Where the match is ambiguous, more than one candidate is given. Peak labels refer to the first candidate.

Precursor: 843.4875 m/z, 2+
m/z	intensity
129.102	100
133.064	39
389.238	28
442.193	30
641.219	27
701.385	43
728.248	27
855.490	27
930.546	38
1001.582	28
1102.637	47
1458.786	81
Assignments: 389.238 (y3 +LEK), 930.546 (y8), 1001.582 (y9 +A), 1102.637 (y10 +T), 1458.786 (y13 +ENL), 855.490 (b8), 129.102 (y1-H2O)
Leading candidate: KVENLTAVITDLLEK
Confidence in the match: good, 90%
Precursor mass error: -0.4 ppm | Share of listed intensity explained: 68% | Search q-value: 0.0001 | Taxon: Saccharomyces cerevisiae | Stretches of unproven order: K1-V2, E3-L5, I9-L12, L13-K15

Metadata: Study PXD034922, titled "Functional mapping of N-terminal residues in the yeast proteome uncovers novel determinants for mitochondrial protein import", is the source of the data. Sample from Saccharomyces cerevisiae. Sample details: strain: BY4741; material: cells; genotype: NAT3-protein A tagged; treatment: bait Nat3p (NatB); extract: IgG affinity purification of translating ribosomes (sel-TRAP). The digestion used trypsin. Recorded with HCD fragmentation (instrument: Q Exactive).